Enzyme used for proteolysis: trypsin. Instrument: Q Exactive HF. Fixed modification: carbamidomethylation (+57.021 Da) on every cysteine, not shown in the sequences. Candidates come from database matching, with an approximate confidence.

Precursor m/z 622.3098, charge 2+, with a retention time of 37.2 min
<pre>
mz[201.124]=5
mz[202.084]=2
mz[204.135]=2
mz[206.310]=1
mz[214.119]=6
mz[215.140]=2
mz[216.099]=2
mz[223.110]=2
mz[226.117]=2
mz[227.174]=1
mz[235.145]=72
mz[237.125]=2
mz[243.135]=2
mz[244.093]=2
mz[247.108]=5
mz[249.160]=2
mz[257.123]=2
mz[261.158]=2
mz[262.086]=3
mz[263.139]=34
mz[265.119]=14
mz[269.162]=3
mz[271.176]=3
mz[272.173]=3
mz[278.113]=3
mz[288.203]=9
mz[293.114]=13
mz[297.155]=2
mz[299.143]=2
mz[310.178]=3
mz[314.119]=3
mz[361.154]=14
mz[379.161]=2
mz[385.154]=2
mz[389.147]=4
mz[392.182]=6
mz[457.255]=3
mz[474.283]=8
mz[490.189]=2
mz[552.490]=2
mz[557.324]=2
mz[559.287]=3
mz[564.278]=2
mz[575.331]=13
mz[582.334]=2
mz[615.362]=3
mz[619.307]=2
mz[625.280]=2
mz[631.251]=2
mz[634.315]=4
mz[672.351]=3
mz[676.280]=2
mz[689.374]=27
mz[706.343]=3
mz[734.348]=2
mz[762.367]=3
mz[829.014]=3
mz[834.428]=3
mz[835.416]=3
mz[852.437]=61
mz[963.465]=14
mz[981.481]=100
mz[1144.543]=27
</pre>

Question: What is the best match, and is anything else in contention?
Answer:
  VYEYNTWIR - 99%

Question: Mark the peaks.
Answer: 288.203 = y(2), 474.283 = y(3), 575.331 = y(4), 689.374 = y(5), 852.437 = y(6), 981.481 = y(7), 1144.543 = y(8), 263.139 = b(2), 392.182 = b(3), 271.176 = y(2)-NH3, 457.255 = y(3)-NH3, 557.324 = y(4)-H2O, 672.351 = y(5)-NH3, 834.428 = y(6)-H2O, 835.416 = y(6)-NH3, 963.465 = y(7)-H2O, 235.145 = a(2), 216.099 = internal NT, 265.119 = internal YE-CO, 278.113 = internal YN, 293.114 = internal YE, 361.154 = internal YNT-H2O, 379.161 = internal YNT